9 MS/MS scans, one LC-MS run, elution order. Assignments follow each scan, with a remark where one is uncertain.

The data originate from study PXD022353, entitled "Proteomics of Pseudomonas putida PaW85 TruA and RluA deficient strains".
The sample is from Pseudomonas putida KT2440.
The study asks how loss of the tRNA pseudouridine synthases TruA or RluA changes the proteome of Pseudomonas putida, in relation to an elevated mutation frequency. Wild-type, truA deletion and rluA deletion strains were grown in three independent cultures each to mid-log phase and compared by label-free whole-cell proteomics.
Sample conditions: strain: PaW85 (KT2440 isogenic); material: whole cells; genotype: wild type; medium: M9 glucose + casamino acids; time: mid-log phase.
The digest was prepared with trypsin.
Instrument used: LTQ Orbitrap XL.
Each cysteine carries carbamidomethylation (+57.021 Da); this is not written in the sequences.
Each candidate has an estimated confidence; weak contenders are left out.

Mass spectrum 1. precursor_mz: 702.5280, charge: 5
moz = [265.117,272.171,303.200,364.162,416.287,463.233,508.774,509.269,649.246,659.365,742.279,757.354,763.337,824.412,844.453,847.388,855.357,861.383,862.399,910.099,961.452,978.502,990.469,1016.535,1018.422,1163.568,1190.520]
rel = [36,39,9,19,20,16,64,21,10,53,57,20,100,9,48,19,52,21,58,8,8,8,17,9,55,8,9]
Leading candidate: TAMCNALEEM[+15.9949]GQTVEVHHHEVATAGQNEIGVK as its M+2 isotope - 0.50; or TAM[+15.9949]CNALEEMGQTVEVHHHEVATAGQNEIGVK as its M+2 isotope - 0.10
Fragment ions under the best match:
303.200 → y3
416.287 → y4
508.774 → y10 2+
649.246 → b6
659.365 → y6
844.453 → y8
1016.535 → y10

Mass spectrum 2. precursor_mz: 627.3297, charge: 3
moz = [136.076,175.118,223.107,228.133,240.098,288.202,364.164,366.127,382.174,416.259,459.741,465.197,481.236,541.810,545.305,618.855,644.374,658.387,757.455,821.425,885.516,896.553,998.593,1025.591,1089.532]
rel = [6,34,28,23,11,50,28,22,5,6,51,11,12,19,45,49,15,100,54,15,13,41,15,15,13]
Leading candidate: SYDVVIIGGGPGGYNAAIR as its M+1 isotope - 0.90
Fragment ions:
136.076 → imm. Y
175.118 → y1
223.107 → a2
228.133 → internal IGG
288.202 → y2
366.127 → b3
459.741 → y9 2+
465.197 → b4
821.425 → y8
1089.532 → y12

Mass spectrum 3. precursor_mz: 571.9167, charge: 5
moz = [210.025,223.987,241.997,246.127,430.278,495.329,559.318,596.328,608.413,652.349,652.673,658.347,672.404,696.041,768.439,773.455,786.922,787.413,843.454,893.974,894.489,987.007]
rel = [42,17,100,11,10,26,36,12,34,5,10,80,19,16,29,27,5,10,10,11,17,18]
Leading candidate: GLKPVLCIGETLEEREAGKTLEVVGR as its M+2 isotope - 0.90
Fragment ions:
430.278 → y4
495.329 → b5
559.318 → y5
596.328 → y16 3+
608.413 → b6
658.347 → y18 3+
672.404 → y6
696.041 → y19 3+
768.439 → b7
773.455 → y7
786.922 → y14 2+
843.454 → y15 2+
893.974 → y16 2+
987.007 → y18 2+

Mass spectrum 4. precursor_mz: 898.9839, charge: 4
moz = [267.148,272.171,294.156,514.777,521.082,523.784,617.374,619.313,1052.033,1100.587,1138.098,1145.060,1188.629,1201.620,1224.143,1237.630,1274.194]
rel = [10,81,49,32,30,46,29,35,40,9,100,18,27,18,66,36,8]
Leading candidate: HGVPLIVDNTVATPVLCRPFEHGADIVVHSLTK as its M+1 isotope - 0.40; or HGVPLIVDNTVATPILCRPFEHGADVVVHSLTK as its M+1 isotope - 0.15
Fragment ions under the best match:
294.156 → b3
514.777 → b10-H2O 2+
523.784 → b10 2+
617.374 → b6
1138.098 → y20 2+
1188.629 → y21 2+
1224.143 → y22 2+

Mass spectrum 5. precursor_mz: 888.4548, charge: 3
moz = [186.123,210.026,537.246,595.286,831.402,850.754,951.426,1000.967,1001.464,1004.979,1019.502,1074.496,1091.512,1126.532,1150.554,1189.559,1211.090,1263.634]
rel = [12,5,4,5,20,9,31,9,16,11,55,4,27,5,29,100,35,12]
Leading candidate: IKGLELGADDYLGKPFNPDELMAR as its M+1 isotope - 0.60
Fragment ions:
186.123 → internal KG
595.286 → y10 2+
831.402 → y7
1004.979 → y18 2+
1074.496 → y9-H2O
1189.559 → y10
1211.090 → y22 2+

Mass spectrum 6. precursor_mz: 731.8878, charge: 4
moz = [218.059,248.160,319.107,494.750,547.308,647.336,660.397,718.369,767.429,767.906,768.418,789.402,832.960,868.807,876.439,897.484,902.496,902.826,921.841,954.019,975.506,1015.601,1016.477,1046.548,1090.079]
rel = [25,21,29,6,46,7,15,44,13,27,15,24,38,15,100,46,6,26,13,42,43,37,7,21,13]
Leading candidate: CGTGGALKDGVIEIQGDHVELLIGELTK as its M+2 isotope - 0.65; or CGTGGALKDGVIEIQGDHVELLLGELTK as its M+2 isotope - 0.25
Fragment ions under the best match:
218.059 → b2
248.160 → y2
319.107 → b3
547.308 → y5
660.397 → y6
767.906 → y14-NH3 2+
832.960 → y15 2+
868.807 → y25 3+
897.484 → y16 2+
902.496 → y26 3+
902.826 → y26 3+ iso1
954.019 → y17 2+
1015.601 → y9
1016.477 → b11

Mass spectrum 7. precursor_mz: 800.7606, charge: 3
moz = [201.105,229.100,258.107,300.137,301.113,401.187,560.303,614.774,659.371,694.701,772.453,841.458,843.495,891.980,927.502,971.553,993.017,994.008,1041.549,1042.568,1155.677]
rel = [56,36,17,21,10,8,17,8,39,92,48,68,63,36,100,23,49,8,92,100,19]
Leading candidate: LGFPMATPELRDEVLAKLEAAQ as its M+1 isotope - 0.90
Fragment ions:
201.105 → internal PM-CO
229.100 → internal PM
300.137 → internal PMA
401.187 → internal PMAT
659.371 → y6
694.701 → y19 3+
841.458 → y15 2+
843.495 → y8
891.980 → y16 2+
927.502 → y17 2+
993.017 → y18 2+
1041.549 → y19 2+

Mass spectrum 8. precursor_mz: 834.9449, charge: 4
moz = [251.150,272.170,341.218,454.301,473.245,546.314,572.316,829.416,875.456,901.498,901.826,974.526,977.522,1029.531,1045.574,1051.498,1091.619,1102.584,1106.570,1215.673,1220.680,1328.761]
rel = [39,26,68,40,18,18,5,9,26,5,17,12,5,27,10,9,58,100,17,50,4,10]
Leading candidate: HIYGYPGGALLHVYDALFKEPEVEHILVR as its M+1 isotope - 0.60
Fragment ions:
251.150 → b2
546.314 → y9 2+
901.498 → y24 3+
901.826 → y24 3+ iso1
977.522 → y8-NH3
1029.531 → b10
1091.619 → y9
1220.680 → y10

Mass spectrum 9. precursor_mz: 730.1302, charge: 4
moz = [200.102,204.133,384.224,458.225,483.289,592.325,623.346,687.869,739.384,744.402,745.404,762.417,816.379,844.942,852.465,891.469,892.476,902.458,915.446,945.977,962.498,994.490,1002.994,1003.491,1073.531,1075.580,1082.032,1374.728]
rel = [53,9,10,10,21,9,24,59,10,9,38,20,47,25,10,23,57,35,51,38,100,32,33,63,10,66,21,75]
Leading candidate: AIAQVGTISANSDNSIGEIIAEAMEKVGK as its M+1 isotope - 0.99
Fragment ions:
200.102 → internal AQ
204.133 → y2
384.224 → b4
483.289 → b5
623.346 → b7-H2O
687.869 → y13 2+
744.402 → y14 2+
762.417 → y7
844.942 → y16 2+
891.469 → y8
892.476 → y8 iso1
902.458 → y17 2+
945.977 → y18 2+
962.498 → y9
994.490 → y19-NH3 2+
1002.994 → y19 2+
1003.491 → y19 2+ iso1
1073.531 → y21-NH3 2+
1075.580 → y10
1082.032 → y21 2+
1374.728 → y13